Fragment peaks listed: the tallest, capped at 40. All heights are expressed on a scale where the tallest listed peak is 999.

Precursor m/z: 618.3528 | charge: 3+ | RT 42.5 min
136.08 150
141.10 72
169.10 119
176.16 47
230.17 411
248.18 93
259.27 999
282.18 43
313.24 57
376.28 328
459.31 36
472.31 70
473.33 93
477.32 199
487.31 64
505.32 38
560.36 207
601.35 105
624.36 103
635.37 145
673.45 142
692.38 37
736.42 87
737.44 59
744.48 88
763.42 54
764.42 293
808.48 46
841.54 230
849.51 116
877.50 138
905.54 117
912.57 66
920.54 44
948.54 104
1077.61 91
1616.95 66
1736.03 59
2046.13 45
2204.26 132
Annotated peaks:
Imm-Y: 136.08
cleaved tag: 230.17
IAP internal: 282.18
y1: 376.28
y2-H2O: 459.31
y2: 477.32
y3-CH4SO: 560.36
NK[+229.1629]E internal: 601.35
y3: 624.36
b3: 635.37
y4-CH4SO: 673.45
a4: 736.42
y4: 737.44
y5-CH4SO: 744.48
b4: 764.42
y5: 808.48
y6-CH4SO: 841.54
a5: 849.51
b5: 877.50
y6: 905.54
y7-CH4SO: 912.57
a6: 920.54
b6: 948.54
Possible peptides:
* YNK[+229.1629]EIAPALM[+15.9949]TK[+229.1629] (confidence 90%)
Calculated mass: 1852.0534 Da; Precursor mass error: -9.1 ppm; From protein: Large ribosomal subunit protein uL5 (rplE, P12877); Protein's organism: Bacillus subtilis; Observed mass: 1852.037 Da

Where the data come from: This one is from Bacillus subtilis PY79. Sample details: strain: PY79; material: mature spores; extract: high pH reversed-phase peptide fraction; fraction: 4. Protease: trypsin. Spectrometer: Orbitrap Fusion.